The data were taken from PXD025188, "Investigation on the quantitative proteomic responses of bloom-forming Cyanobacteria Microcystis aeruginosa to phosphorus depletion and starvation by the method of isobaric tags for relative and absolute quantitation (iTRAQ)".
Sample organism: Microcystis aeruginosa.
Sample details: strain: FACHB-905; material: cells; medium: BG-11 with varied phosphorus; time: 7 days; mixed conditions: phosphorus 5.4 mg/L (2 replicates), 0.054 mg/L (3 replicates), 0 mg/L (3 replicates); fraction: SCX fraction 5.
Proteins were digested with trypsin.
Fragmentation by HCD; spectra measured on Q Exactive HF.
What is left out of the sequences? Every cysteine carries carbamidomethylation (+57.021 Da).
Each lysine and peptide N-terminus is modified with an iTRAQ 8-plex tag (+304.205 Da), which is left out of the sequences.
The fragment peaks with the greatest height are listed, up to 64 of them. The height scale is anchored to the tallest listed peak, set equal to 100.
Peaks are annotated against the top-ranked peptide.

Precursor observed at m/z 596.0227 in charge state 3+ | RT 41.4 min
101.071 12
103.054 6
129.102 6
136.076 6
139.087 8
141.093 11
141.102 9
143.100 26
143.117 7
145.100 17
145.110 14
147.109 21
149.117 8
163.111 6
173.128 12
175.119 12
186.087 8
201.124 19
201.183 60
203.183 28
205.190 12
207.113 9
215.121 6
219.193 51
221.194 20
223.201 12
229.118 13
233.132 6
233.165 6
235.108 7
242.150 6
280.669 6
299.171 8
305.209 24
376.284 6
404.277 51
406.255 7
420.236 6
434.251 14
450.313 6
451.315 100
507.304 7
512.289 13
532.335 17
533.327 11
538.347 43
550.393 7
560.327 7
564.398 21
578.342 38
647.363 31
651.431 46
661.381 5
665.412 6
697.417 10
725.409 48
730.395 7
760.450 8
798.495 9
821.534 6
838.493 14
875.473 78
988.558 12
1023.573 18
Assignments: 451.315: y1 +K, 564.398: y2 +L, 651.431: y3 +S, 798.495: y4 +F, 404.277: b1 +V, 532.335: b2 +Q, 647.363: b3 +D, 760.450: b4 +L, 875.473: b5 +D, 988.558: b6 +I, 376.284: a1, 101.071: imm(Q), 305.209: cleaved tag
Call: VQDLDIFSLK [99%]
Mods: only the fixed ones; Molecular formula: C68[13C]14H136N18[15N]2O23; Theoretical neutral mass: 1785.0498 Da; Share of listed intensity explained: 36%; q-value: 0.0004